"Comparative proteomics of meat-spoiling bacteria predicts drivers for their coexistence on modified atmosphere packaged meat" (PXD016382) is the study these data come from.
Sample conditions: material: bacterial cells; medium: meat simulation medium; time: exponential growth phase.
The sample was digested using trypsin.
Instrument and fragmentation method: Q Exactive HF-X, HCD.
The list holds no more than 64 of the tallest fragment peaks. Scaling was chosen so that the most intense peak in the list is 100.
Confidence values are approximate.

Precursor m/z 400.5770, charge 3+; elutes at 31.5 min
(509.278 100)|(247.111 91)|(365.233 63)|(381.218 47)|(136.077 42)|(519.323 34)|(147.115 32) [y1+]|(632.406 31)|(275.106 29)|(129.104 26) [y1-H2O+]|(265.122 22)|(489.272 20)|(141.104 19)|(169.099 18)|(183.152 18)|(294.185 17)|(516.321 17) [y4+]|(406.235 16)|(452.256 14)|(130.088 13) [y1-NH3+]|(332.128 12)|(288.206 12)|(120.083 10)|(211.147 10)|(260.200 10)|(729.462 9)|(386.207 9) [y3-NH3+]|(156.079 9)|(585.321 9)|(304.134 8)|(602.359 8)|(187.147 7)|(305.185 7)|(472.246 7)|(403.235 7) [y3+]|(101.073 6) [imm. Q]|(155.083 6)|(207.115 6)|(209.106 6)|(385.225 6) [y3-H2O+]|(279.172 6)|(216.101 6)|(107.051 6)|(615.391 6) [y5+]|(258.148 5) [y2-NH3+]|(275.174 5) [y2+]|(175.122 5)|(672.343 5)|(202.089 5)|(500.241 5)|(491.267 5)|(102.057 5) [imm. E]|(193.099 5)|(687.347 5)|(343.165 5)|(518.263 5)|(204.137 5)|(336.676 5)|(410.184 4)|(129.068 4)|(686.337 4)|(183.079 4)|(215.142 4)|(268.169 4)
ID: LKDEVVIQQK
Assignment confidence: highly likely
Modified residues: none; Precursor error: +14.2 ppm; Explained intensity: 14%; Backbone bonds with an ion: 5 of 9; Measured neutral mass: 1198.709 Da; Order not shown by the fragments: L1-V5
Likely interfering peptide: APIITTGK [z=2] - b2+ 169.099, y2+ 204.137, y3+ 305.185, y4+ 406.235, y5+ 519.323, y6+ 632.406, y7+ 729.462